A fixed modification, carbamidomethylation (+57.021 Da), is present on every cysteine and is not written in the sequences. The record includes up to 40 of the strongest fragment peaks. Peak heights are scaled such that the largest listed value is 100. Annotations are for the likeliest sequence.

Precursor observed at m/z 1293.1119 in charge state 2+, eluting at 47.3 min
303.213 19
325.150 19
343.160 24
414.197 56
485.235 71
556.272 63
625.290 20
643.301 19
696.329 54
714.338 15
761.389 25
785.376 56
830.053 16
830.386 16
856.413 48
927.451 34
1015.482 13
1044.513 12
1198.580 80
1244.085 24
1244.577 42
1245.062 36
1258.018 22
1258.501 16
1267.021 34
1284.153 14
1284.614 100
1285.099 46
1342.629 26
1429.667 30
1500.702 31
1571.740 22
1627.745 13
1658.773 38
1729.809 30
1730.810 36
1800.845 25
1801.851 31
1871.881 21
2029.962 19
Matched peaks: 303.213 [y2 +KR], 761.389 [y8], 1044.513 [y11 +PGE], 1198.580 [y13 +PG], 1342.629 [y15 +GS], 1429.667 [y16 +S], 1500.702 [y17 +A], 1571.740 [y18 +A], 1658.773 [y19 +S], 1729.809 [y20 +A], 1800.845 [y21 +A], 1871.881 [y22 +A], 2029.962 [y24 +SA], 1015.482 [y24 2+], 343.160 [b4], 414.197 [b5 +A], 485.235 [b6 +A], 556.272 [b7 +A], 643.301 [b8 +S], 714.338 [b9 +A], 785.376 [b10 +A], 856.413 [b11 +A], 927.451 [b12 +A], 325.150 [b4-H2O], 625.290 [b8-H2O], 696.329 [b9-H2O], 1730.810 [y20 M+1], 1801.851 [y21 M+1]
Possible sequences:
1. [Acetyl]-AASAAAASAAAASAASGSPGPGEGSAGGEKR (prob. 99%)
Formula: C103H169N35O43
Calculated mass: 2584.2113 Da
Matched intensity: 71%
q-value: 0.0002
Source protein: Transcription intermediary factor 1-beta (TRIM28, Q13263)
Taxon: Homo sapiens
Precursor neutral mass: 2584.209 Da

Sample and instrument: Sample organism: Homo sapiens. Sample details: strain: HEK293T; material: cells; genotype: FLAG-KAP1 overexpression. Peptides were produced with trypsin as the protease. Tandem mass spectra were obtained on Q Exactive by means of HCD fragmentation.